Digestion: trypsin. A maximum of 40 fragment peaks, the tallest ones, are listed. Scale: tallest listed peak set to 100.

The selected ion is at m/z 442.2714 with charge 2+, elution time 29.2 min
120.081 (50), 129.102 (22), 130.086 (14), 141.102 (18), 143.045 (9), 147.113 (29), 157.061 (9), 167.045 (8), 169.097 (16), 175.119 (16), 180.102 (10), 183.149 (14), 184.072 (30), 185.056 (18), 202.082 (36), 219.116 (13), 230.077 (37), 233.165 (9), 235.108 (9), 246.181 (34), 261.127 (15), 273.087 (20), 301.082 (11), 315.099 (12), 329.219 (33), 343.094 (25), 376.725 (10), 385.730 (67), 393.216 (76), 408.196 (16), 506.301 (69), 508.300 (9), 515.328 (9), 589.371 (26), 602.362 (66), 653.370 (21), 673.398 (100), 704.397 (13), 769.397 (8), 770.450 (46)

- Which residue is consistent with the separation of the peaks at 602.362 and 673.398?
  With a residue mass of 71.037, alanine (A) matches the gap of 71.036.

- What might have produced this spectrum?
  LPASNILR [99%]

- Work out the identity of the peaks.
  m/z 175.12: y1
m/z 183.15: a2
m/z 376.73: y7-H2O(2+)
m/z 385.73: y7(2+)
m/z 515.33: y4
m/z 602.36: y5
m/z 673.40: y6
m/z 770.45: y7

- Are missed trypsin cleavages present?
  It has none.